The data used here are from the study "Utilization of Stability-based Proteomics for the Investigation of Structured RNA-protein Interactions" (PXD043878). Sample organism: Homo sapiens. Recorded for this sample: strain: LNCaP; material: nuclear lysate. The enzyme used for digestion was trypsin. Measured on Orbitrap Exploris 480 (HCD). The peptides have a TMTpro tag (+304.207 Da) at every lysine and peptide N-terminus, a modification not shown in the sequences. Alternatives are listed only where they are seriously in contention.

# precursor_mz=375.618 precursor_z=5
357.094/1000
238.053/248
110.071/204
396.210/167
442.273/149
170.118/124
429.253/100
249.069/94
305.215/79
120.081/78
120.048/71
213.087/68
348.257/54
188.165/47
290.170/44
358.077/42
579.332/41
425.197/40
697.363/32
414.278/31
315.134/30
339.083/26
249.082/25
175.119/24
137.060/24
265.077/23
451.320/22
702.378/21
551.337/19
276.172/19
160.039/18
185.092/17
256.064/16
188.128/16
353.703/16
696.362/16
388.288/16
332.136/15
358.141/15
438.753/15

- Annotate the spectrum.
  451.320	y1
429.253	y4^2
442.273	b1
579.332	b2
290.170	b2^2
396.210	b4^2
414.278	a1
551.337	a2
110.071	imm. H
120.081	imm. F
305.215	tag ion

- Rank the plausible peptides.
  HHPDLIFCRK [99%]

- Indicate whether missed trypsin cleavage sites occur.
  Missed after R9; count 1.

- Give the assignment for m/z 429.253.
  The identity of the m/z 429.253 peak is y4^2: the last 4 residues (FCRK), charge 2+.